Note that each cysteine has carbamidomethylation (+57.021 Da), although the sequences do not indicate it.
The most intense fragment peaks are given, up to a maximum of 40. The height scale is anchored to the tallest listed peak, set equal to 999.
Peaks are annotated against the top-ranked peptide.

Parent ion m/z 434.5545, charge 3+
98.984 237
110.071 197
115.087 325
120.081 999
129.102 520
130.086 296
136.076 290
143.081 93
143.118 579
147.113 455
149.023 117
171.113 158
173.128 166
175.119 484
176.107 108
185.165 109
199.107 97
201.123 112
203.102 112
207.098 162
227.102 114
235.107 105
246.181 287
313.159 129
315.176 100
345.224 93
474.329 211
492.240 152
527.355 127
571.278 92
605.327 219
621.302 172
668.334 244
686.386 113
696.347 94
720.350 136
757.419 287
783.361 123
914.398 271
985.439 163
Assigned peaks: 147.113 -> y1; 246.181 -> y2; 143.081 -> b2; 129.102 -> y1-H2O; 130.086 -> y1-NH3; 571.278 -> y10-H2O^2; 115.087 -> a2
Top hit: AAMDGIREPDVK (0.90)
Mass error: -2.2 ppm; Explained intensity: 23%; Backbone bonds with an ion: 3 of 11; Precursor neutral mass: 1300.642 Da; Residues whose order the peaks leave open: M3-D10

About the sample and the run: The sample was prepared from Schistosoma mansoni. Protease used: trypsin.